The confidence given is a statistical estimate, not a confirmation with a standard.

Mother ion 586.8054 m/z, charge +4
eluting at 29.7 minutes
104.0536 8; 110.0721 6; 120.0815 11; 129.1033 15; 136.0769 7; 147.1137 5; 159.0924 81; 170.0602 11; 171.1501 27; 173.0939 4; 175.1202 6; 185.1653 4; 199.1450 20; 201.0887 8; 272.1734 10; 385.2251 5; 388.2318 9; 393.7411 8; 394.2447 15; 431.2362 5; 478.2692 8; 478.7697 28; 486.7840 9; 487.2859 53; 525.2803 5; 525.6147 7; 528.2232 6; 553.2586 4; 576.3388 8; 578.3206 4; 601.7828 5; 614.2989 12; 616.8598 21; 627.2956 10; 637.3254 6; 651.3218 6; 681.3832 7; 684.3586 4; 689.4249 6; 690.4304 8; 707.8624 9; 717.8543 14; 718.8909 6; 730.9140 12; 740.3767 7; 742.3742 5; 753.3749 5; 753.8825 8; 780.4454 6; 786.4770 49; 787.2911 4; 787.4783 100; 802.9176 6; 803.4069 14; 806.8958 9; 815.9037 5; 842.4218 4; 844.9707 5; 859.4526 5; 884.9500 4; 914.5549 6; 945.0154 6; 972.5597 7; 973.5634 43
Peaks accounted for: 147.11 [y1 +K], 717.85 [y12 2+], 753.37 [y13 2+ +A], 802.92 [y14 2+ +V], 859.45 [y15 2+ +L], 528.22 [b5], 627.30 [b6 +V], 740.38 [b7 +L], 129.10 [y1-H2O], 104.05 [immonium M], 110.07 [immonium H], 120.08 [immonium F], 136.08 [immonium Y], 753.88 [y13 2+ isotope]
Proposed peptide: HGADFVLVAPNRIDYMDVSPK (confidence 0.90)
PTMs: none | Chemical formula: C105H162N28O31S | Precursor mass error: +10.4 ppm | Explained intensity: 14% | Bond coverage: 6 of 20 | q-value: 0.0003 | Precursor neutral mass: 2343.192 Da | Residues whose order the peaks leave open: H1-F5, P10-P20
Probably mixed in: VVWPLIQTSK/2 at m/z 585.85, with 199.15 [b2], 385.23 [b3], 576.34 [y5], 689.42 [y6], 786.48 [y7], 972.56 [y8]

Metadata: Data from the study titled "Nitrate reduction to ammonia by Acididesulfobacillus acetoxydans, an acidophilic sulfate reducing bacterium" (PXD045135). The sample analysed here came from Acididesulfobacillus acetoxydans. Experimental condition: strain: DSM 29876; material: cells; medium: anoxic basal medium with glycerol and yeast extract; time: mid-exponential phase; treatment: nitrate as electron acceptor (20 mM nitrate). The digesting enzyme was trypsin. Data were collected with HCD fragmentation on Orbitrap Exploris 480.